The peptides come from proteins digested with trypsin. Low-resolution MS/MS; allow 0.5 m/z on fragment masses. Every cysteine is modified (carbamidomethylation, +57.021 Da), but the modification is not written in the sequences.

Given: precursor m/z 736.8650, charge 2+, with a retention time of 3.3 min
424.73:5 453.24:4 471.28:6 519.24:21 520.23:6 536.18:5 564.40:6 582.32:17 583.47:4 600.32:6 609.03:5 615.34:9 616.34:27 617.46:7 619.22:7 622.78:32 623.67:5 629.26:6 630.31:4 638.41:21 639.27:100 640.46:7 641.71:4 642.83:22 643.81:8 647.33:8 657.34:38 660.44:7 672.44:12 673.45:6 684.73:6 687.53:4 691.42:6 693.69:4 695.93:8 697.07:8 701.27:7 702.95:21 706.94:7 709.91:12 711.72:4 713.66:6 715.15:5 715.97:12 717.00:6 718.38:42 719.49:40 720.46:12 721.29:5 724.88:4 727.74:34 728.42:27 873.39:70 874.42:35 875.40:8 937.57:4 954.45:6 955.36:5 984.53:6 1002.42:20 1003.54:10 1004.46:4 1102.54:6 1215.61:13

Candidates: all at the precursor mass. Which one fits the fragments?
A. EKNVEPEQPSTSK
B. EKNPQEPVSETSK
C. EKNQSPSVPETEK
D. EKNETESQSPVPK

Option A. Matched ions (b and y): 10 for A, 3 for B, 3 for C and 3 for D.

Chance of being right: 0.99
Fragment assignments: b4-H2O (453.24), b4 (471.28), y5 (519.24), y5 isotope (520.23), b5-H2O (582.32), b5-H2O isotope (583.47), b5 (600.32), y6-H2O (629.26), y6 (647.33), y12 2+ (672.44), prec-H2O 2+ (727.74), y8 (873.39), y8 isotope (874.42), b8 (954.45), y9-H2O (984.53), y9 (1002.42), y9 isotope (1003.54), y11 (1215.61)